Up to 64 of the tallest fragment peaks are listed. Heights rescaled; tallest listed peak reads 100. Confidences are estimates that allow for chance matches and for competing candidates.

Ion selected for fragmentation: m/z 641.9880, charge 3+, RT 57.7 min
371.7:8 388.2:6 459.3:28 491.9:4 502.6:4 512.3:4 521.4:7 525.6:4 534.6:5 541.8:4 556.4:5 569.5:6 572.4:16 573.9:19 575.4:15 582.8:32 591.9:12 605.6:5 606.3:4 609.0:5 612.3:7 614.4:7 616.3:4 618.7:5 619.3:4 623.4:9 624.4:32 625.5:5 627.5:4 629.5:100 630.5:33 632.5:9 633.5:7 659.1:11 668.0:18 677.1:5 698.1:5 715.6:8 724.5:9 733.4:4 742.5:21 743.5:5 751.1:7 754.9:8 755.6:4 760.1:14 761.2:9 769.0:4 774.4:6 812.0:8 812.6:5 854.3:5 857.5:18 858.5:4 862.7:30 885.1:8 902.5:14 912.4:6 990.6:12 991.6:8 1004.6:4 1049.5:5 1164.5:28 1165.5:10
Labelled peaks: y4 at 459.3; b5-H2O at 512.3; y5 at 572.4; y15³⁺ at 575.4; b10-H2O²⁺ at 582.8; b10²⁺ at 591.9; y11²⁺ at 624.4; y6 at 629.5; y6 isotope at 630.5; b12-H2O²⁺ at 668.0; y12²⁺ at 698.1; y7-H2O or b13-H2O²⁺ at 724.5; b13²⁺ at 733.4; y7 at 742.5; y7 isotope at 743.5; y13²⁺ at 754.9; b14-H2O²⁺ at 760.1; b14²⁺ at 769.0; y14²⁺ at 812.0; y8 at 857.5; y8 isotope at 858.5; y15²⁺ at 862.7; y9 at 1004.6; b10-H2O at 1164.5; b10-H2O isotope at 1165.5
Interpretation: EATNNM[Oxidation]DKFDLGIALQK
Match probability: 99%
PTMs: oxidation on M6 | Share of listed intensity explained: 64% | Bonds covered: 12 of 16 | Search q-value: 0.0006 | Observed mass: 1922.942 Da | Order not fixed by the main ion series: E1-A2, D7-K8, L15-K17

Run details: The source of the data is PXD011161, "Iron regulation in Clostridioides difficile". This sample is of Clostridioides difficile 050-P50-2011 origin. Recorded for this sample: material: cells (cytoplasmic proteome); genotype: wild type; treatment: high iron; dose: 15 µM iron; time: exponential growth phase; medium: Clostridium difficile minimal medium (CDMM). Protease for the digest: trypsin. Run on LTQ Orbitrap Elite, fragmented with CID. Expect fragment mass errors of up to 0.5 m/z.